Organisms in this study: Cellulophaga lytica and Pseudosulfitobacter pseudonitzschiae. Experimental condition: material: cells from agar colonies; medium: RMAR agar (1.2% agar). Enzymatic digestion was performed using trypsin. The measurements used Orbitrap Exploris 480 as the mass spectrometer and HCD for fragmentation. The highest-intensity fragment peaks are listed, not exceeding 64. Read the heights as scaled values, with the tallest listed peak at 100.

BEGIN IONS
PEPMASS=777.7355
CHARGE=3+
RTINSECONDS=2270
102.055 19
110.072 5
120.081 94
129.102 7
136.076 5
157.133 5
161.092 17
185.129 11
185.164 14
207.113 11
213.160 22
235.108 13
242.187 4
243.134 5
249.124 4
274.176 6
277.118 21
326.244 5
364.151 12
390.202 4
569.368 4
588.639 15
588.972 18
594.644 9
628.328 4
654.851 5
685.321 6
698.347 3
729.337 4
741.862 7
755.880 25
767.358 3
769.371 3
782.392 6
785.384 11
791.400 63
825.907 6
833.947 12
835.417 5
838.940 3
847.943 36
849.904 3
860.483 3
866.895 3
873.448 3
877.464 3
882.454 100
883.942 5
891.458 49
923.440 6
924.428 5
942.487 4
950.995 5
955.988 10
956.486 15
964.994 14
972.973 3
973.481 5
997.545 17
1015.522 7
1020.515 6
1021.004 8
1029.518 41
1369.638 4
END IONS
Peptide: IVLKDGSFHPVDSDALSFELAA
ID confidence: very high
Next best: none found
PTMs: none; Theoretical neutral mass: 2330.1794 Da; Precursor mass error: +2.2 ppm; Matched intensity: 79%; Backbone bonds with an ion: 13 of 21; Organism: Cellulophaga lytica; Measured neutral mass: 2330.185 Da; Cleavage: one end was not made by the enzyme
Peak identities:
102.055 → immonium E
110.072 → immonium H
120.081 → immonium F
157.133 → int. AL-CO
161.092 → y(2)
185.129 → int. AL
185.164 → a(2)
207.113 → int. SF-CO
213.160 → b(2)
235.108 → int. SF
242.187 → int. LK
243.134 → int. EL
249.124 → int. FE-CO
274.176 → y(3)
277.118 → int. FE
326.244 → b(3)
364.151 → int. SFE
390.202 → int. FEL
569.368 → b(5)
654.851 → b(12)++
755.880 → b(14)++
782.392 → b(15)-H2O++
791.400 → b(15)++
838.940 → b(16)-H2O++
847.943 → b(16)++
860.483 → b(8)
882.454 → b(17)-H2O++
891.458 → b(17)++
955.988 → b(18)-H2O++
956.486 → b(18)-NH3++
964.994 → b(18)++
997.545 → b(9)
1020.515 → b(19)-H2O++
1021.004 → b(19)-NH3++
1029.518 → b(19)++